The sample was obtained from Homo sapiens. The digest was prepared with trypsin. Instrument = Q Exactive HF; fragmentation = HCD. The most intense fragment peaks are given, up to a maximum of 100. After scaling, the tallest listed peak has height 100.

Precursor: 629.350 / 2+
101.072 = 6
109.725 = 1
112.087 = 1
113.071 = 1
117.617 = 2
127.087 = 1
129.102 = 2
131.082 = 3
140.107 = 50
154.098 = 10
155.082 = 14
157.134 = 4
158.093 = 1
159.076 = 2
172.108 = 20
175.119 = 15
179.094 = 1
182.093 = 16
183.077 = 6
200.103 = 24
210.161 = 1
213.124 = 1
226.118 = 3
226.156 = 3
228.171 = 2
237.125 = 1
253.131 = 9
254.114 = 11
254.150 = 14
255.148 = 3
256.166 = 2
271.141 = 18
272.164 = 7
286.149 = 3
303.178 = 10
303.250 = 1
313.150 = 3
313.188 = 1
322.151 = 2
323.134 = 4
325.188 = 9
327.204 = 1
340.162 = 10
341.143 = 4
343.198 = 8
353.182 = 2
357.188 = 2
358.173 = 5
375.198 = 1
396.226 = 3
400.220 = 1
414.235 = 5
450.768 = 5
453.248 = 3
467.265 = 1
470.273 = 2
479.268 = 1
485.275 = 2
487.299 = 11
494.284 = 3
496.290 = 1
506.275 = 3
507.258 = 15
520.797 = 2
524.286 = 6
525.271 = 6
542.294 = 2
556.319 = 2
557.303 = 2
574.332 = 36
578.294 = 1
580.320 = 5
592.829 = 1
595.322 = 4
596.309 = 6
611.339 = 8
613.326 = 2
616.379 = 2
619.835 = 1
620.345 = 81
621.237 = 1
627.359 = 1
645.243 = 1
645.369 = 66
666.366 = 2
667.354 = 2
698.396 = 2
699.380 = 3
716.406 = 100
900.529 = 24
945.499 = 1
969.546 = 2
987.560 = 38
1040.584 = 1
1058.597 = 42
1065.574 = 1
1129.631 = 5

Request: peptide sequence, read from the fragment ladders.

Precursor: m/z 629.350; charge: 2+; neutral mass: 1256.685 Da.

The y ions, taken from the C-terminus, build up from water plus a proton (19.018):
y1 175.119: +156.101 = R
y2 303.178: +128.059 = Q
y? 487.299: +184.121 = a gap that could be A + L/I
y? 574.332: +87.033 = S
y? 645.369: +71.037 = A
y? 716.406: +71.037 = A
y? 900.529: +184.123 = a gap that could be A + L/I
y? 987.560: +87.031 = S
y? 1058.597: +71.037 = A
y? 1129.631: +71.034 = A
MH+ minus the last y ion: 128.06 = Q

We read the b series from the N-terminus, starting from a proton (1.007):
b2 200.103: +199.096 = a gap that could be A + Q
b3 271.141: +71.038 = A
b4 358.173: +87.032 = S
b? 542.294: +184.121 = a gap that could be A + L/I
b? 613.326: +71.032 = A

Combined: QAAS[gap 184.121]AAS[gap 184.121]QR. These steps give only the mass of each gap.

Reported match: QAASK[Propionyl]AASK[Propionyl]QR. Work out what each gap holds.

The gap of 184.121 is K[Propionyl], calculated 184.121.
The gap of 184.121 is K[Propionyl], calculated 184.121.
Calculated mass 1256.684 Da; observed 1256.685 Da.

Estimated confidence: 90%
Matched peaks:
  175.119 y1
  303.178 y2
  487.299 y3
  574.332 y4
  645.369 y5
  716.406 y6
  900.529 y7
  450.768 y7 2+
  987.560 y8
  494.284 y8 2+
  1058.597 y9
  1129.631 y10
  200.103 b2
  271.141 b3
  358.173 b4
  542.294 b5
  613.326 b6
  158.093 y1-NH3
  286.149 y2-NH3
  470.273 y3-NH3
  556.319 y4-H2O
  557.303 y4-NH3
  627.359 y5-H2O
  698.396 y6-H2O
  699.380 y6-NH3
  969.546 y8-H2O
  485.275 y8-H2O 2+
  1040.584 y9-H2O
  520.797 y9-H2O 2+
  182.093 b2-H2O
  183.077 b2-NH3
  253.131 b3-H2O
  254.114 b3-NH3
  340.162 b4-H2O
  341.143 b4-NH3
  524.286 b5-H2O
  525.271 b5-NH3
  595.322 b6-H2O
  596.309 b6-NH3
  1065.574 b10-H2O
  101.072 a1
  172.108 a2
  620.345 precursor-H2O 2+
  131.082 internal-AS-CO
  159.076 internal-AS
  228.171 internal-K[Propionyl]A-CO
  256.166 internal-K[Propionyl]A
  313.188 internal-K[Propionyl]Q
  325.188 internal-ASK[Propionyl]-H2O
  327.204 internal-K[Propionyl]AA
  343.198 internal-ASK[Propionyl]
  400.220 internal-SK[Propionyl]Q
  414.235 internal-AASK[Propionyl]
  112.087 immonium R-NH3